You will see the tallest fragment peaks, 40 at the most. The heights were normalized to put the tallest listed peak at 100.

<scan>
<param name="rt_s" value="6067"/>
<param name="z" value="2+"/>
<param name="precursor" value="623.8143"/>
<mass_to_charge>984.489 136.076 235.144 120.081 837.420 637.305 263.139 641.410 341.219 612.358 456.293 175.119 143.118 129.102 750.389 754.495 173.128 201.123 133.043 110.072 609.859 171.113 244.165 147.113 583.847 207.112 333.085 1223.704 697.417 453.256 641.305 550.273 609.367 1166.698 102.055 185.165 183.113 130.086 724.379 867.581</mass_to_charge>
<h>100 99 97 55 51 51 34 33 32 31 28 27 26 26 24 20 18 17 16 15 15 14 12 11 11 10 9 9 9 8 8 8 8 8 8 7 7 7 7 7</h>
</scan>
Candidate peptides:
1. YVFSISNNFR (99%)
Share of listed intensity explained: 60% | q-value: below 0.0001 | Protein match: Alpha-N-acetylneuraminate alpha-2,8-sialyltransferase ST8SIA3 (St8sia3, Q64689) | Protein positions: 136-145 | Measured neutral mass: 1245.614 Da | Stretches of unproven order: Y1-V2, N7-F9
Assigned peaks: y1 = 175.12; y4 = 550.27; y5 = 637.31; y6 = 750.39; y7 = 837.42; y8 = 984.49; b2 = 263.14; a2 = 235.14; internal-SI-CO = 173.13; internal-SI-H2O = 183.11; internal-SI = 201.12; imm F = 120.08; imm Y = 136.08

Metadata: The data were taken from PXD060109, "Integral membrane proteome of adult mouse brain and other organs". Sampled organism(s): Mus musculus. Sample conditions: genotype: wild type; material: forebrain; extract: integral membrane fraction (carbonate-extracted); time: adult. Protein cleavage by trypsin.